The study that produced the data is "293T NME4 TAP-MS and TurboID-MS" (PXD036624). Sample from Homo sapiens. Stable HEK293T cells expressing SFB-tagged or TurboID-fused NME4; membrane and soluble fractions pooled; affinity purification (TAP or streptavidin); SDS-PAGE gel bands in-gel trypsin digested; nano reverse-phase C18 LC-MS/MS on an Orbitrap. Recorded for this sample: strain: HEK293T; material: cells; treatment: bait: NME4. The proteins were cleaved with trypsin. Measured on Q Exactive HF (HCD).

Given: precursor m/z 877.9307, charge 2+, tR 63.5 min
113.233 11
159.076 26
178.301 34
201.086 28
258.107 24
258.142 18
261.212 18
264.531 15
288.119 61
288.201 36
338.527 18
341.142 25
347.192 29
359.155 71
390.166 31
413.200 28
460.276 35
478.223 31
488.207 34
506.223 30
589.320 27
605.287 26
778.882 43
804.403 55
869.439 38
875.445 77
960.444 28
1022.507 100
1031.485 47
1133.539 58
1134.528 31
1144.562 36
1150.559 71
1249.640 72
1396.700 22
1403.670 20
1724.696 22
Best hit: TGEAFVQFASQEIAEK (prob. 50%); else TGEAFVQFASQELAEK (prob. 50%)
Neutral mass: 1753.847 Da
Fragment matches (best match): 1022.507: y9, 875.445: y8, 1249.640: y11, 359.155: b4, 1150.559: y10, 288.119: b3, 1133.539: y10-NH3, 804.403: y7, 460.276: y4, 488.207: b5-H2O, 506.223: b5, 347.192: y3, 201.086: int. EA, 589.320: y5, 605.287: b6, 159.076: b2, 341.142: b4-H2O, 258.107: int. QE, 1396.700: y12, 258.142: y2-H2O